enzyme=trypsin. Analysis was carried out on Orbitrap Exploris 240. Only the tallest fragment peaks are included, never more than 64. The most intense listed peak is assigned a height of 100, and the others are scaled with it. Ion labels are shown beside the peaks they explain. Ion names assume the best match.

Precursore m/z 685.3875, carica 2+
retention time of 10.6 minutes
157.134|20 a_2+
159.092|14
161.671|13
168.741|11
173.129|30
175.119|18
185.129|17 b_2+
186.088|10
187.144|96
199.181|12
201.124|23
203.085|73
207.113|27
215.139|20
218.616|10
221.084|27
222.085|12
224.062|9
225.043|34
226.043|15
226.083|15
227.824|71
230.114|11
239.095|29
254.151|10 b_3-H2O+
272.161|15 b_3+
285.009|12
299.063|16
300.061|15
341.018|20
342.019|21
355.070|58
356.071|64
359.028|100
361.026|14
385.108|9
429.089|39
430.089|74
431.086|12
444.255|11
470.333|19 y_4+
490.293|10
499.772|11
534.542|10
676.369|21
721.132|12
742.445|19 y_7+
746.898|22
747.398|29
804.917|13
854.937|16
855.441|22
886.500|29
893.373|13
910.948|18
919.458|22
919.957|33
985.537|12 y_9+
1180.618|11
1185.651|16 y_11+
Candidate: AISLNEGNTPLIK (prob. 0.90)
Calculated monoisotopic mass: 1368.7613 Da
Intensity explained: 9%
Cleavages seen: 5 of 12
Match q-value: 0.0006
Neutral mass: 1368.760 Da
Order not shown by the fragments: A1-I2, N5-E6, G7-T9, P10-K13